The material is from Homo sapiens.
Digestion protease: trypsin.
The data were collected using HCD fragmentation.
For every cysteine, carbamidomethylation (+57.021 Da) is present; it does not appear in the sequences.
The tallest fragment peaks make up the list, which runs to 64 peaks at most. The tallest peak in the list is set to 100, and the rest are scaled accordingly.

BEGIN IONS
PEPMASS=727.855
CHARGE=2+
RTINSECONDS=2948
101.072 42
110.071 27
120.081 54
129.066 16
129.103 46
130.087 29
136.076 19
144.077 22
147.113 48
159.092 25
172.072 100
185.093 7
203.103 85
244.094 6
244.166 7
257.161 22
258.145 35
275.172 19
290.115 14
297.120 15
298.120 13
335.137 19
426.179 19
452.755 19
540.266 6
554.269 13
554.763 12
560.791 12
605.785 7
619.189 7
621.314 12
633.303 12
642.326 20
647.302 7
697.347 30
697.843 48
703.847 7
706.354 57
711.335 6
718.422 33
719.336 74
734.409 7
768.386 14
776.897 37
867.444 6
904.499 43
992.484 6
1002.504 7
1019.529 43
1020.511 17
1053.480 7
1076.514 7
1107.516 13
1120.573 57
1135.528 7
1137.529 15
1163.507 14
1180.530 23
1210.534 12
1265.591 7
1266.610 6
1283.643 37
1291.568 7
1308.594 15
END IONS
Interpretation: [Carbamyl]-QYTDWSRTVQK
Estimated probability: 99%
PTMs: carbamylation on the N-terminus | Chemical formula: C63H95N19O21 | Bonds covered: 7 of 10 | Source protein: U3 small nucleolar RNA-associated protein 4 homolog (UTP4, Q969X6) | Residues whose order the peaks leave open: S6-V9
Fragment annotation: 147.113 y1 | 275.172 y2 | 718.422 y6 | 904.499 y7 | 452.755 y7++ | 1019.529 y8 | 1120.573 y9 | 560.791 y9++ | 1283.643 y10 | 642.326 y10++ | 172.072 b1 | 335.137 b2 | 1180.530 b9 | 1308.594 b10 | 129.103 y1-H2O | 130.087 y1-NH3 | 257.161 y2-H2O | 258.145 y2-NH3 | 1002.504 y8-NH3 | 1266.610 y10-NH3 | 1163.507 b9-NH3 | 1291.568 b10-NH3 | 144.077 a1 | 719.336 precursor-NH3++ | 101.072 imm(Q) | 136.076 imm(Y) | 159.092 imm(W)